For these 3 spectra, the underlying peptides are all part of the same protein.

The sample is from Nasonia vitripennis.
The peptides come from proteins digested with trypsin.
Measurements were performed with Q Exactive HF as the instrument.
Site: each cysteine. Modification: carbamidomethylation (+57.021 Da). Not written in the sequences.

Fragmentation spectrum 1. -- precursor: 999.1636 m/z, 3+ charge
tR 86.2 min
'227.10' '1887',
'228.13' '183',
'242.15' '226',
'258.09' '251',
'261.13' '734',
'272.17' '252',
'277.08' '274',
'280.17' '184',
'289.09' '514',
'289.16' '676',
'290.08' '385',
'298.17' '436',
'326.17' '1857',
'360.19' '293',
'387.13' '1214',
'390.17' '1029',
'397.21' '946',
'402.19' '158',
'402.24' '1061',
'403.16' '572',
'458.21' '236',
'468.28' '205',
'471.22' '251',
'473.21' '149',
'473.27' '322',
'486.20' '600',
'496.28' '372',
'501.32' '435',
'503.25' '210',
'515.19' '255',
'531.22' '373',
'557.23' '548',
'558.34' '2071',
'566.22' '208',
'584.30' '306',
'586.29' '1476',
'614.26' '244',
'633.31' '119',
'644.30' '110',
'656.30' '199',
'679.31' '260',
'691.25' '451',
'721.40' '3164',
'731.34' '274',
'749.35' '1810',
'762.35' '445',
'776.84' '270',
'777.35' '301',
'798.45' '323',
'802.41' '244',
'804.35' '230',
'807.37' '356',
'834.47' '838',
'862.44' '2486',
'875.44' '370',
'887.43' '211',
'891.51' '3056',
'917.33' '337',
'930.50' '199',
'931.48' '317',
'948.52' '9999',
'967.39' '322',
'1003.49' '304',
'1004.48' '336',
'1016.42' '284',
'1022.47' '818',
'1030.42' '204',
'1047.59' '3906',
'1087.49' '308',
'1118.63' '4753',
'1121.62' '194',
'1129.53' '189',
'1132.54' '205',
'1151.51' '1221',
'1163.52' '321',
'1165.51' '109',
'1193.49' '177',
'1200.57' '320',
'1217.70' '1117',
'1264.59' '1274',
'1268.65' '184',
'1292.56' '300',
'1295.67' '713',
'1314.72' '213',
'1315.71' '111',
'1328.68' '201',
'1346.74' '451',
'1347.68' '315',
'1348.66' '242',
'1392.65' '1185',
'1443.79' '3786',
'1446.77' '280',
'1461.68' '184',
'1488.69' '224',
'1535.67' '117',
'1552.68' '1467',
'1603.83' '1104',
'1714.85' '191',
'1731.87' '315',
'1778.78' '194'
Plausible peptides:
1) LM[Oxidation]EPVYLCEIQCPEVAVGGIYGVLNR | firm, 99%
Assigned peaks: internal EP = 227.10; internal LN = 228.13; internal IQ = 242.15; internal CP = 258.09; b2 = 261.13; internal M[Oxidation]E = 277.08; internal QC = 289.09; y2 = 289.16; internal CE = 290.08; b3-CH4SO = 326.17; internal PVY = 360.19; internal CPE = 387.13; b3 = 390.17; internal PEVA = 397.21; y3 = 402.24; internal LCE = 403.16; internal PVYL = 473.27; internal CPEV = 486.20; internal PEVAV = 496.28; y4 = 501.32; internal QCPE = 515.19; internal CEIQ = 531.22; y5 = 558.34; internal YLCE = 566.22; b5 = 586.29; internal PVYLC = 633.31; y6 = 721.40; b6-H2O = 731.34; b6 = 749.35; y15²⁺ = 802.41; y7 = 834.47; b7 = 862.44; y8 = 891.51; y9-NH3 = 931.48; y9 = 948.52; b8 = 1022.47; y10 = 1047.59; y11 = 1118.63; b9 = 1151.51; y12 = 1217.70; b10 = 1264.59; y13 = 1346.74; b11 = 1392.65; y14 = 1443.79; b12-CH4SO = 1488.69; b12-NH3 = 1535.67; b12 = 1552.68; y15 = 1603.83; y16-NH3 = 1714.85; y16 = 1731.87; b14 = 1778.78

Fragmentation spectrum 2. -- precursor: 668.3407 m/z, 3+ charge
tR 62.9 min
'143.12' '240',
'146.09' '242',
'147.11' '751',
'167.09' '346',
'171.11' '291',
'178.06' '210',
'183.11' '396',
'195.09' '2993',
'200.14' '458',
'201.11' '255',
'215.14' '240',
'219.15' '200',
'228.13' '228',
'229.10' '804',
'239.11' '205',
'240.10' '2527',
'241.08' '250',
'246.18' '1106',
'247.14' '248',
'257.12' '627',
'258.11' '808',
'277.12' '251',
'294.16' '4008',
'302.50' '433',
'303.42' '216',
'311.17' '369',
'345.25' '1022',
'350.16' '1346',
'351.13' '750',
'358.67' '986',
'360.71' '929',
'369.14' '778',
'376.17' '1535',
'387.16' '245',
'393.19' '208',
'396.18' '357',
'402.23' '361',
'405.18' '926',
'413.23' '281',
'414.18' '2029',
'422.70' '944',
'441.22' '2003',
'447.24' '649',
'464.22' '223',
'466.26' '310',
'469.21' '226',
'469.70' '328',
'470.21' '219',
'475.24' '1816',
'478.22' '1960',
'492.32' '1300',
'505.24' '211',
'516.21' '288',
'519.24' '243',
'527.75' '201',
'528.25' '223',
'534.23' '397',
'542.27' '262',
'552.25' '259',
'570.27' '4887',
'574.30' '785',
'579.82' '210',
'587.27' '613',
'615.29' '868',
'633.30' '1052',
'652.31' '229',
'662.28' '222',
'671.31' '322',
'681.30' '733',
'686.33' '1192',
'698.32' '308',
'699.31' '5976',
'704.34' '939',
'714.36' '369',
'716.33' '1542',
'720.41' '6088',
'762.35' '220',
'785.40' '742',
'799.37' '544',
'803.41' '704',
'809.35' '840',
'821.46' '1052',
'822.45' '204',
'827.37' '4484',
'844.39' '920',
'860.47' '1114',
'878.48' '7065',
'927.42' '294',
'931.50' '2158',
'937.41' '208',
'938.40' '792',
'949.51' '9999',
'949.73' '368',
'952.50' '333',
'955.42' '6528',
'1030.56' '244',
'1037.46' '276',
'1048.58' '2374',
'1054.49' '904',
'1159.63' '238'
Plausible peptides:
1) GHVFEEQQVAGTPMFVVK | firm, 99%
Assigned peaks: internal VA-CO = 143.12; y1 = 147.11; a2 = 167.09; internal VA = 171.11; b2 = 195.09; internal QV-CO = 200.14; internal PM-CO = 201.11; internal VF-CO = 219.15; internal QV = 228.13; internal PM = 229.10; internal EQ-H2O = 240.10; y2 = 246.18; internal VF = 247.14; internal QQ = 257.12; internal EQ = 258.11; internal FE = 277.12; b3 = 294.16; y3 = 345.25; b6²⁺ = 350.16; y6²⁺ = 360.71; internal PMF = 376.17; y7-H2O²⁺ = 402.23; b7-H2O²⁺ = 405.18; a4 = 413.23; b7²⁺ = 414.18; b4 = 441.22; y9-H2O²⁺ = 466.26; b8-H2O²⁺ = 469.21; b8-NH3²⁺ = 469.70; internal PMFV = 475.24; b8²⁺ = 478.22; y4 = 492.32; b9-NH3²⁺ = 519.24; b9²⁺ = 527.75; b9²⁺ M+1 = 528.25; a5 = 542.27; b5-H2O = 552.25; b5 = 570.27; internal PMFVV = 574.30; y11-H2O²⁺ = 579.82; b12-H2O²⁺ = 633.30; a6 = 671.31; b6-H2O = 681.30; b6 = 699.31; y6 = 720.41; a7 = 799.37; b7-H2O = 809.35; y7 = 821.46; b7 = 827.37; y8-H2O = 860.47; y8 = 878.48; y9-H2O = 931.50; b8-H2O = 937.41; b8-NH3 = 938.40; y9 = 949.51; b8 = 955.42; b9-NH3 = 1037.46; y10 = 1048.58; b9 = 1054.49

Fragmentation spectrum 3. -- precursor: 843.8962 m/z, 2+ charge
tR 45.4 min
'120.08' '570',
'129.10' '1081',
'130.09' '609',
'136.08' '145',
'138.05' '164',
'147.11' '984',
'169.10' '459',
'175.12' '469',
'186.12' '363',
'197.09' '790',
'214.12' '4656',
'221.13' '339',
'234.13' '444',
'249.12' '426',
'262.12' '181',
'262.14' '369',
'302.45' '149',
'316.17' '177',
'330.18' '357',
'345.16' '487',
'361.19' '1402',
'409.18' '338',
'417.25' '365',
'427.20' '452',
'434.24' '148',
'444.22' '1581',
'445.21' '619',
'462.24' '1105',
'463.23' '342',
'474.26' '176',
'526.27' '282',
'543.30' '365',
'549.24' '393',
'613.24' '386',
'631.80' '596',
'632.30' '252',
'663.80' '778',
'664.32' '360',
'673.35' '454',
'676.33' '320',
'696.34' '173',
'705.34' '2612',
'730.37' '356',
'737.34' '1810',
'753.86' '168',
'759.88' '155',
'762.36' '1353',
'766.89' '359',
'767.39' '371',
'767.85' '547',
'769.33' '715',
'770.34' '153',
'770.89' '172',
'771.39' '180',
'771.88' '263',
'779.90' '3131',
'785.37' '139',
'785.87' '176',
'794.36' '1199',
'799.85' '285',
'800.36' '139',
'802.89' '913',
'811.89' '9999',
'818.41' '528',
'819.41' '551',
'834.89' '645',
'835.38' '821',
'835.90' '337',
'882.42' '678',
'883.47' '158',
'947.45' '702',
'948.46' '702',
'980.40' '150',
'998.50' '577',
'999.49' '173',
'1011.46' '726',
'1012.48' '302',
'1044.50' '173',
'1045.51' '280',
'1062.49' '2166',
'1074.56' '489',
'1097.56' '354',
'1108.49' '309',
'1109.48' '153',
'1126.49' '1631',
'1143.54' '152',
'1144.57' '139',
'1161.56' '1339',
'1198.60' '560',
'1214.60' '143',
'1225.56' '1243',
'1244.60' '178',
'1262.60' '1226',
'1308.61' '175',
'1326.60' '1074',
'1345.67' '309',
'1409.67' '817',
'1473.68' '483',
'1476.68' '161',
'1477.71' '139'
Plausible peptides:
1) VNFTVDEIRGM[Oxidation]M[Oxidation]DK | firm, 99%
Assigned peaks: imm. F = 120.08; y1-H2O = 129.10; y1-NH3 = 130.09; y1 = 147.11; a2 = 186.12; b2-NH3 = 197.09; b2 = 214.12; y2 = 262.14; b3 = 361.19; y3 = 409.18; a4 = 434.24; b4-H2O = 444.22; b4-NH3 = 445.21; b4 = 462.24; b5-H2O = 543.30; y5 = 613.24; y11-CH4SO²⁺ = 631.80; y11²⁺ = 663.80; b6 = 676.33; y6-CH4SO = 705.34; y12²⁺ = 737.34; y13-CH4SO²⁺ = 762.36; y6 = 769.33; y13-H2O²⁺ = 785.37; y13-H2O²⁺ M+1 = 785.87; y13²⁺ = 794.36; parent-CH4SO²⁺ = 811.89; y7-CH4SO = 818.41; parent-H2O²⁺ = 834.89; parent-NH3²⁺ = 835.38; y7 = 882.42; y8 = 1011.46; y9-CH4SO = 1062.49; b9 = 1074.56; y9-H2O = 1108.49; y9-NH3 = 1109.48; y9 = 1126.49; y10-CH4SO = 1161.56; y10 = 1225.56; y11-CH4SO = 1262.60; y11-H2O = 1308.61; y11 = 1326.60; y12-CH4SO = 1409.67; y12 = 1473.68; b13-CH4SO = 1476.68

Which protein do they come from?
Tr-type G domain-containing protein (A0A7M7G7I0).

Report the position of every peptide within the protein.
VNFTVDEIRGMMDK (2-15), LMEPVYLCEIQCPEVAVGGIYGVLNR (726-751), GHVFEEQQVAGTPMFVVK (754-771).

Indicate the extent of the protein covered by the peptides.
58 of 844 residues (7%).